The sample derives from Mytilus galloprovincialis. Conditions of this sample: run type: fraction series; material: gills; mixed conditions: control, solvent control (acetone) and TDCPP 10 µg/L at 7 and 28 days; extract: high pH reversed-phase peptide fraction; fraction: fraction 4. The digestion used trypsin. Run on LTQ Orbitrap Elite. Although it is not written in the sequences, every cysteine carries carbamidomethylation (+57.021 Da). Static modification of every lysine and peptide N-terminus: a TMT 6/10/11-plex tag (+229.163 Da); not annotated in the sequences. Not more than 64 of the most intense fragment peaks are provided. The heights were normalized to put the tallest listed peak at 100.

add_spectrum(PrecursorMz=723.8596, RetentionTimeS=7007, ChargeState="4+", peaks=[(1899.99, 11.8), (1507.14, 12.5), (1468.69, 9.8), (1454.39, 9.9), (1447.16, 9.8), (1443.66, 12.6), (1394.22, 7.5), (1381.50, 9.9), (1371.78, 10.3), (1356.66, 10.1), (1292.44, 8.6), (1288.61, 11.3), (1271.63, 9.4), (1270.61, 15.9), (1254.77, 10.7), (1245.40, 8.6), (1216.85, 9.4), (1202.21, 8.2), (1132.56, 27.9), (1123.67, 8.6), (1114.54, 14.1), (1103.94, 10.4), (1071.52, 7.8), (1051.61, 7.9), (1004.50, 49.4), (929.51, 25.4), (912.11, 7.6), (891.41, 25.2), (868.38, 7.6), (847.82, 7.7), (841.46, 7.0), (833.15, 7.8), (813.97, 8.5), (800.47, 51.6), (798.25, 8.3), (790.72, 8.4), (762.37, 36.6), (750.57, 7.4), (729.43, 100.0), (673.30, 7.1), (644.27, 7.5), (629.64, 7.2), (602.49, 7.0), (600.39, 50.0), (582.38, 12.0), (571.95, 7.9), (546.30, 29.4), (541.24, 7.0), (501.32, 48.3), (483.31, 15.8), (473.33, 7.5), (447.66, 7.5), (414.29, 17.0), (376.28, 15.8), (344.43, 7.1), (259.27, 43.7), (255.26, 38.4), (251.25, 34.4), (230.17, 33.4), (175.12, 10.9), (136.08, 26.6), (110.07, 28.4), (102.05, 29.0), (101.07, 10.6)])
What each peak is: 175.12 = y1 +R, 546.30 = y5, 762.37 = y7 +SE, 891.41 = y8 +E, 1004.50 = y9 +L, 1132.56 = y10 +Q, 1356.66 = y12 +SH, 1443.66 = y13 +S, 414.29 = b2 +AL, 501.32 = b3 +S, 600.39 = b4 +V, 729.43 = b5 +E, 800.47 = b6 +A, 929.51 = b7 +E, 1114.54 = y10-H2O, 483.31 = b3-H2O, 582.38 = b4-H2O, 473.33 = a3, 101.07 = imm(Q), 102.05 = imm(E), 110.07 = imm(H), 136.08 = imm(Y), 230.17 = whole tag
Candidate sequences:
1) ALSVEAEQYQTSSHQLESEGSNLR 99%
Chemical formula: C118[13C]4H195N34[15N]O46
Calculated monoisotopic mass: 2891.4100 Da
Backbone bonds with an ion: 14 of 23
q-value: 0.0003
Protein: Fused (MGAL_10B022898, A0A8B6E5F5)